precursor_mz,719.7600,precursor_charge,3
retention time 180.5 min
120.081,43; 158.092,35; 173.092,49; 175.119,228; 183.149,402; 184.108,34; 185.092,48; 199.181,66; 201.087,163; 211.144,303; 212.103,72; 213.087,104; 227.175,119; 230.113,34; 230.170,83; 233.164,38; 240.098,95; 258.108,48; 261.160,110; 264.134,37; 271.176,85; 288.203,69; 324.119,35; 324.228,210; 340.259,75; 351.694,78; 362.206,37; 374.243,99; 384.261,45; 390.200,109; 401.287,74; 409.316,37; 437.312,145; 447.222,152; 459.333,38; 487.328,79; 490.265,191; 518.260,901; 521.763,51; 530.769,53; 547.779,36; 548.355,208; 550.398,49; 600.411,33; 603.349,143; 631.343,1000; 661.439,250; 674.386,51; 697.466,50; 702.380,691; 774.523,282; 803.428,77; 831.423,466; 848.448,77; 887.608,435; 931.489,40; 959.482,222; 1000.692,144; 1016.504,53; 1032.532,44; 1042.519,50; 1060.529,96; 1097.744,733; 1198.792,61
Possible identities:
- (tmt)-C(cam)GAIAEQTPILLLFLLR, probability 99%
Modified residues: a TMT 6/10/11-plex tag on the N-terminus and carbamidomethylation on C1 | Formula: C97[13C]4H170N23[15N]O25S | Calculated monoisotopic mass: 2156.2594 Da | Precursor mass error: -0.6 ppm | Share of listed intensity explained: 93% | Protein's organism: Homo sapiens | Stretches of unproven order: none
Assignments:
F immonium: 120.081
y(1)-NH3: 158.092
int. AE-CO: 173.092
y(1): 175.119
int. PI-CO: 183.149
int. IL-CO: 199.181
int. AE: 201.087
int. PI: 211.144
int. QT-H2O: 212.103
int. IL: 227.175
int. QT: 230.113
cleaved tag: 230.170
int. LF-CO: 233.164
int. EQ-H2O: 240.098
int. EQ: 258.108
int. LF: 261.160
y(2)-NH3: 271.176
y(2): 288.203
int. PIL: 324.228
int. ILL: 340.259
a(1): 362.206
int. LLF: 374.243
y(3)-NH3: 384.261
b(1): 390.200
y(3): 401.287
int. PILL: 437.312
b(2): 447.222
int. LLLF: 487.328
a(3): 490.265
b(3): 518.260
y(4): 548.355
int. PILLL: 550.398
a(4): 603.349
b(4): 631.343
y(5): 661.439
a(5): 674.386
int. PILLLF: 697.466
b(5): 702.380
y(6): 774.523
a(6): 803.428
b(6): 831.423
y(7): 887.608
a(7): 931.489
b(7): 959.482
y(8): 1000.692
a(8): 1032.532
b(8)-H2O: 1042.519
b(8): 1060.529
y(9): 1097.744
y(10): 1198.792

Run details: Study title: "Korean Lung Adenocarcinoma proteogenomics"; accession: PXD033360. The sample derives from Homo sapiens. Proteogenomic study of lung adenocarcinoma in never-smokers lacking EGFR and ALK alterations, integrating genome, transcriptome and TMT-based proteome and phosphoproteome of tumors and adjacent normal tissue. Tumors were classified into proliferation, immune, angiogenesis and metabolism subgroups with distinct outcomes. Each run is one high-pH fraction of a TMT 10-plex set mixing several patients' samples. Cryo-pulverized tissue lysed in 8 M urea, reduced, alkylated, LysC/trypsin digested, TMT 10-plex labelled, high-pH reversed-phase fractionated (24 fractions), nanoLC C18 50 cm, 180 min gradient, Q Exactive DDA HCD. Sample conditions: material: lung tissue; clinical group: never-smoker lung adenocarcinoma without EGFR or ALK alteration; extract: tryptic peptides, high-pH reversed-phase fraction, global proteome; fraction: 5. Proteins were cut into peptides with trypsin. Acquisition: HCD on Q Exactive.